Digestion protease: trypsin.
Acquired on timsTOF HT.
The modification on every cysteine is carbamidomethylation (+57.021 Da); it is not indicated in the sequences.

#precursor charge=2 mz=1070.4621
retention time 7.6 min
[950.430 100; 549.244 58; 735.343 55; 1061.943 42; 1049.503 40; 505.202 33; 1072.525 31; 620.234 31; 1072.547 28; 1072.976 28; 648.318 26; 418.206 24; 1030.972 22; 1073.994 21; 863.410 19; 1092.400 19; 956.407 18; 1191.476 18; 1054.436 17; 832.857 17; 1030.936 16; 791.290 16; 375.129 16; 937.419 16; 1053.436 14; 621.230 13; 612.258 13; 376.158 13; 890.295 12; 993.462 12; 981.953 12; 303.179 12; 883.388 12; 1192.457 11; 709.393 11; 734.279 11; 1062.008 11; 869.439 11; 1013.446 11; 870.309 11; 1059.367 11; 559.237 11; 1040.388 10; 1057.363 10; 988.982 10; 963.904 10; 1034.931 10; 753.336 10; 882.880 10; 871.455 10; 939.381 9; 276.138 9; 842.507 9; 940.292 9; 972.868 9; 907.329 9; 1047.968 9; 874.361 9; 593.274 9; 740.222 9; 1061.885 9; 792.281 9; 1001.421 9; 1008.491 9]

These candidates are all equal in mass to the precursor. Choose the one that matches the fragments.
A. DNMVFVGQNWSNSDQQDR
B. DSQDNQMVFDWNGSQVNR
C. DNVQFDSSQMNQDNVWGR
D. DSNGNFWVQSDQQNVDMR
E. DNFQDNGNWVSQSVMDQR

E
Number of matched b and y ions: 1 for A, 0 for B, 0 for C, 1 for D and 12 for E.

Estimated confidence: 99%
Assignments: 950.430 (y8); 549.244 (y4); 735.343 (y6); 1061.943 (precursor-NH3++); 1049.503 (y9); 505.202 (b4); 620.234 (b5); 648.318 (y5); 418.206 (y3); 863.410 (y7); 791.290 (b7); 303.179 (y2); 734.279 (b6)